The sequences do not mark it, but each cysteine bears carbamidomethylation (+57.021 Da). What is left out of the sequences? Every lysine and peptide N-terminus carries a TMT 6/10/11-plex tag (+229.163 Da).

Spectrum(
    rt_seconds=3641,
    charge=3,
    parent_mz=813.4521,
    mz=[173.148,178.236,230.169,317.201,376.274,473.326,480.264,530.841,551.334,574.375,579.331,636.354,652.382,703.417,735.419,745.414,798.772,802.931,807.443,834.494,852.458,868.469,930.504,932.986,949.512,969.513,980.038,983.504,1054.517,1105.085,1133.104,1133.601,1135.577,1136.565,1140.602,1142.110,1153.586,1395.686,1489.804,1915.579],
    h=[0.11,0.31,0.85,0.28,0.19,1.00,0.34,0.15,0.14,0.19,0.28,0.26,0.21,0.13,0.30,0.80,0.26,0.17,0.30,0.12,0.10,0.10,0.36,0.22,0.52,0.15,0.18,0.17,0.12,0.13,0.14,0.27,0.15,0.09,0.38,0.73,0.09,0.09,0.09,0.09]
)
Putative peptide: SYVGVVDGENEKETPK
How sure: 0.99
PTMs: only the fixed ones; Theoretical neutral mass: 2437.3309 Da; Error: +1.5 ppm; Share of listed intensity explained: 72%; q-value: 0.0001; Source protein: Villin-1 (VIL1, A0ABI7YPH3); Taxon: Felis catus; Neutral mass: 2437.334 Da
Marked peaks: whole tag 230.169 | b1 317.201 | y1 376.274 | y2 473.326 | b2 480.264 | y5^2 530.841 | a3 551.334 | y3 574.375 | b3 579.331 | b4 636.354 | y7^2 652.382 | y4 703.417 | b5 735.419 | y9^2 745.414 | y10^2 802.931 | p-H2O^3 807.443 | b6 834.494 | y11^2 852.458 | b12^2 868.469 | y13^2 930.504 | b13^2 932.986 | b7 949.512 | y14^2 980.038 | b14^2 983.504 | b9 1135.577 | y9 1489.804

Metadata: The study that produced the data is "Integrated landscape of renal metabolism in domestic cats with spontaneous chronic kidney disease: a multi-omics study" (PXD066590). Biological source: Felis catus. The study profiles metabolic reprogramming in the kidneys of domestic cats with spontaneous chronic kidney disease, comparing healthy controls, early-stage (IRIS 1/2) and late-stage (IRIS 3/4) CKD. Renal cortex and medulla proteomes were measured with TMT 6-plex multiplexing, with pooled reference channels in every set, alongside serum metabolomics and tissue RNA-seq. Experimental condition: material: kidney cortex. Enzymatic digestion was performed using trypsin. The measurements were made on Orbitrap Fusion Lumos.